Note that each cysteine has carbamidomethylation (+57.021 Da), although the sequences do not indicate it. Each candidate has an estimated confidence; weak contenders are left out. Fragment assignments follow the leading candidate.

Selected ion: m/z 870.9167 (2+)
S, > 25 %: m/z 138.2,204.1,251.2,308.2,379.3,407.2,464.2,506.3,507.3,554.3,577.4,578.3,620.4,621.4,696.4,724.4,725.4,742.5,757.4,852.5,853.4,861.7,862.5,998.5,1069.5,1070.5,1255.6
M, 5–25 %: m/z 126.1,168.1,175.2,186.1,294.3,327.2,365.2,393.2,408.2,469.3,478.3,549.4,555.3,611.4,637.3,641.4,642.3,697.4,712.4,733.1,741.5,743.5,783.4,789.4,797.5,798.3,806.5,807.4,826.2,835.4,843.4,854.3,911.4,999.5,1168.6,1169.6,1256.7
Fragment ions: 175.2 y1 +R, 554.3 y5, 641.4 y6 +S, 712.4 y7 +A, 783.4 y8 +A, 911.4 y10 +GA, 998.5 y11 +S, 1069.5 y12 +A, 1168.6 y13 +V, 1255.6 y14 +S, 186.1 b3 +GGA, 168.1 b3-H2O, 469.3 b6-NH3, 861.7 precursor-H2O^2, 642.3 y6 13C, 999.5 y11 13C, 1070.5 y12 13C, 1169.6 y13 13C, 1256.7 y14 13C
Plausible peptides:
- GGADNASVASGAAASPGPQR: 99%
Mods: none
Mass error: +0.1 ppm
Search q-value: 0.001
From protein: Neuronal pentraxin receptor (NPTXR, O95502)
Position in protein: 38-57
Measured neutral mass: 1739.819 Da

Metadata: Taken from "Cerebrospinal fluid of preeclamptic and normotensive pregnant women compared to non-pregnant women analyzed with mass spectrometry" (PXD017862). Taxon: Homo sapiens. Conditions of this sample: material: cerebrospinal fluid; clinical group: non-pregnant. Proteolysis was carried out with trypsin. Spectra were acquired by HCD fragmentation; the instrument was Orbitrap Fusion Lumos. Fragments were measured at unit resolution, so match them within 0.5 m/z.